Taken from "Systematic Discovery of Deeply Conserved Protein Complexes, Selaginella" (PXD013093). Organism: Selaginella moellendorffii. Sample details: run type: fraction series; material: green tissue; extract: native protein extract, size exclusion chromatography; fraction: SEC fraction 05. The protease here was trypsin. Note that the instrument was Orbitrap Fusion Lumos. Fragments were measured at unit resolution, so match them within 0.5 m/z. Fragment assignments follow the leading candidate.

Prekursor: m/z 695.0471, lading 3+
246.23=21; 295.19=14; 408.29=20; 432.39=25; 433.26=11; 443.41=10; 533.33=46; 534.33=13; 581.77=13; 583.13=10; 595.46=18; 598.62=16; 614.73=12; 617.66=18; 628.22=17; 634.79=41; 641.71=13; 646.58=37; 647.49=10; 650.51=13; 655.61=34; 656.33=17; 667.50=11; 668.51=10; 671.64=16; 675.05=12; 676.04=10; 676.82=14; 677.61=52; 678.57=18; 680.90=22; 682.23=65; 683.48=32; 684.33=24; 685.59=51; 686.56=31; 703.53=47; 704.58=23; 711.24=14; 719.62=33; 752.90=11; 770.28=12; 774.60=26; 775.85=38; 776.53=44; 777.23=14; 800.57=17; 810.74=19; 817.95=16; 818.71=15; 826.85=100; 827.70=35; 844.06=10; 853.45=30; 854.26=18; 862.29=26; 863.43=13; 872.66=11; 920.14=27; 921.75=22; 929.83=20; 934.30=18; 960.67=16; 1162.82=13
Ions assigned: 246.23: y2, 432.39: y4, 533.33: y5, 646.58: y6, 703.53: y7, 774.60: y8, 921.75: y9, 671.64: b6, 1162.82: b11, 655.61: b12++, 719.62: b14++, 775.85: b15++, 826.85: b16++, 862.29: b17++, 960.67: b9-H2O, 682.23: b13-H2O++, 534.33: y5 isotope, 647.49: y6 isotope, 704.58: y7 isotope
ID: ILSLDEHVALAFAGLTADAR (prob. 0.90)
Cleavages seen: 9 of 19
From protein: Proteasome subunit alpha type (SELMODRAFT_145179, D8QYL1)
Protein positions: 65-84
Species: Selaginella moellendorffii
Residues whose order the peaks leave open: I1-E6, H7-A11, A19-R20